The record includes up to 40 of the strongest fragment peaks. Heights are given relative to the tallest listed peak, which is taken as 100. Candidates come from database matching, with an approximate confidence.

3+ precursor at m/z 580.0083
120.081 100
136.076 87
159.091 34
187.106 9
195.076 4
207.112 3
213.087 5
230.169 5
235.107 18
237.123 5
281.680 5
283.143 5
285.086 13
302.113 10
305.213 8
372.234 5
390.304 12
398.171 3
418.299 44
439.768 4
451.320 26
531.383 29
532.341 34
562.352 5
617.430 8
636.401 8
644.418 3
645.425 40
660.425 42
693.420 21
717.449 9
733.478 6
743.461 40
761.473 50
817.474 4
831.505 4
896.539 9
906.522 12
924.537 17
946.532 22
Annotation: 451.320 (y1), 636.401 (y3), 693.420 (y4), 418.299 (b1), 532.341 (b2), 645.425 (b3), 831.505 (b4), 946.532 (b5), 562.352 (y2-NH3), 281.680 (y2-NH3++), 390.304 (a1), 617.430 (a3), 159.091 (immonium W), 305.213 (whole tag)
Sequence: (tmtpro)-LNIWDVGGQK(tmtpro) [0.99]
Modifications: a TMTpro tag on the N-terminus and a TMTpro tag on K10
Formula: C67[13C]14H130N16[15N]4O21
Calculated monoisotopic mass: 1737.0070 Da
Share of listed intensity explained: 35%
Bonds covered: 8 of 9
Source protein: ADP-ribosylation factor-like protein 2 (ARL2, P36404)
Position in protein: 62-71
Measured neutral mass: 1737.003 Da

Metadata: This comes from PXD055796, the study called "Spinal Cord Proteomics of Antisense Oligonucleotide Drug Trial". The sample is from Homo sapiens. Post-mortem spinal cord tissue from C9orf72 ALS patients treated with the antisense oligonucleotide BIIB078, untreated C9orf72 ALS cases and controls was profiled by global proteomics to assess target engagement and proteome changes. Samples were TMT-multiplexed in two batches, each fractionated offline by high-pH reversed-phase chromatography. The sample: run type: fraction series; material: spinal cord tissue; extract: high-pH reversed-phase peptide fraction; fraction: 23. Proteins were cut into peptides with trypsin. Tandem mass spectra were obtained on Orbitrap Astral by means of HCD fragmentation.